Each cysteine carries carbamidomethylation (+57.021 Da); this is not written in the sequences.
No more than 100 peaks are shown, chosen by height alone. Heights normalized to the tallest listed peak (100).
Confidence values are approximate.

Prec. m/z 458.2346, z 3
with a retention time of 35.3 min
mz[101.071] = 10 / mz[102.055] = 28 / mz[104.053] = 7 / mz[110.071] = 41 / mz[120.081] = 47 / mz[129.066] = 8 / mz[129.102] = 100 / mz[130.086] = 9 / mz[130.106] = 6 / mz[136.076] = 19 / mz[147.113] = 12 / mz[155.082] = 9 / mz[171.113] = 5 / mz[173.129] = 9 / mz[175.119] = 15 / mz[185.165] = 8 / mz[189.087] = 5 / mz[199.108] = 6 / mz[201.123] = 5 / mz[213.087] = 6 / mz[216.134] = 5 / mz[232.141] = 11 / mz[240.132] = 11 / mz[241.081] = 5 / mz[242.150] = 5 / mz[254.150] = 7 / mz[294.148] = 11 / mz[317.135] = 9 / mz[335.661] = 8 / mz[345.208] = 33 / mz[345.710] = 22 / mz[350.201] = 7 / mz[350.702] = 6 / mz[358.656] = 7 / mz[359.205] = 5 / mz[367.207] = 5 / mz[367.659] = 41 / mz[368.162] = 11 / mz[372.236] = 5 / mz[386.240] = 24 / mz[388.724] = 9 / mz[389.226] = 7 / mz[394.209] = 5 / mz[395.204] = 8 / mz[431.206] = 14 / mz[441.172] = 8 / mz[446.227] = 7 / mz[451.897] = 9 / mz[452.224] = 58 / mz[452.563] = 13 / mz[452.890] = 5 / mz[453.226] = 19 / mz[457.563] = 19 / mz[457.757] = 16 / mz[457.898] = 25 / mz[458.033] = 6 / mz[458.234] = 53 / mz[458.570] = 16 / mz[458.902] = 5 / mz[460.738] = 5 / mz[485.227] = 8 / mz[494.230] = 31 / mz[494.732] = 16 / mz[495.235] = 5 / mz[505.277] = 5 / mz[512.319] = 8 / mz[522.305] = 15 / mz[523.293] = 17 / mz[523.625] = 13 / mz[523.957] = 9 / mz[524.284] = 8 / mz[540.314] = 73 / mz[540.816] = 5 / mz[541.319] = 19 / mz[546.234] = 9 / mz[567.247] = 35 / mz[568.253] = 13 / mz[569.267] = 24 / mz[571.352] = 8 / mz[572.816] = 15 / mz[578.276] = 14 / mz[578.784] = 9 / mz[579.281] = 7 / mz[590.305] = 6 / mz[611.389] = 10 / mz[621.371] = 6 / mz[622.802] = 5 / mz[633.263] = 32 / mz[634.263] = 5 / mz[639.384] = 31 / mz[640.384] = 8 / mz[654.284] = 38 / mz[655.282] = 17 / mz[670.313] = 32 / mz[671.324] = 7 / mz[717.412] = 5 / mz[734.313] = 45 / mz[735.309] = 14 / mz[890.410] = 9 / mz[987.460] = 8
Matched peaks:
| m/z | ion |
|---|---|
| 147.11 | y(1) |
| 294.15 | y(2) |
| 431.21 | y(3) |
| 546.23 | y(4) |
| 633.26 | y(5) |
| 317.14 | y(5)^2+ |
| 734.31 | y(6) |
| 367.66 | y(6)^2+ |
| 890.41 | y(8) |
| 987.46 | y(9) |
| 494.23 | y(9)^2+ |
| 622.80 | y(12)^2+ |
| 386.24 | b(4) |
| 242.15 | b(5)^2+ |
| 540.31 | b(6) |
| 639.38 | b(7) |
| 129.10 | y(1)-H2O |
| 130.09 | y(1)-NH3 |
| 367.21 | y(3)-CH4SO |
| 569.27 | y(5)-CH4SO |
| 670.31 | y(6)-CH4SO |
| 335.66 | y(6)-CH4SO^2+ |
| 358.66 | y(6)-H2O^2+ |
| 485.23 | y(9)-H2O^2+ |
| 522.31 | b(6)-H2O |
| 523.29 | b(6)-NH3 |
| 621.37 | b(7)-H2O |
| 512.32 | a(6) |
| 611.39 | a(7) |
| 452.22 | p-H2O^3+ |
| 458.23 | p^3+ |
| 155.08 | int(PG) |
| 173.13 | int(SI-CO) |
| 189.09 | int(TS) |
| 201.12 | int(SI) |
| 254.15 | int(PGV) |
| 441.17 | int(TSDH) |
| 104.05 | imm. M |
| 110.07 | imm. H |
| 130.11 | y(1)-H2O 13C |
| 368.16 | y(6)^2+ 13C |
| 458.57 | p^3+ 13C |
| 458.90 | p^3+ 13C2 |
| 494.73 | y(9)^2+ 13C |
| 495.24 | y(9)^2+ 13C2 |
| 541.32 | b(6) 13C |
| 634.26 | y(5) 13C |
| 640.38 | b(7) 13C |
What it could be:
* KGSIPGVTSDHM[Oxidation]K (98%)
Modified residues: oxidation on M12
Elemental formula: C57H97N17O20S
Calculated mass: 1371.6816 Da
Share of listed intensity explained: 58%
Precursor neutral mass: 1371.682 Da

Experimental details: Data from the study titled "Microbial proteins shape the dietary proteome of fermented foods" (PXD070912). The sample: material: tempeh; extract: SDS lysate, S-Trap tryptic peptides. Protein digestion was performed with trypsin. Instrument: Orbitrap Exploris 480; fragmentation: HCD.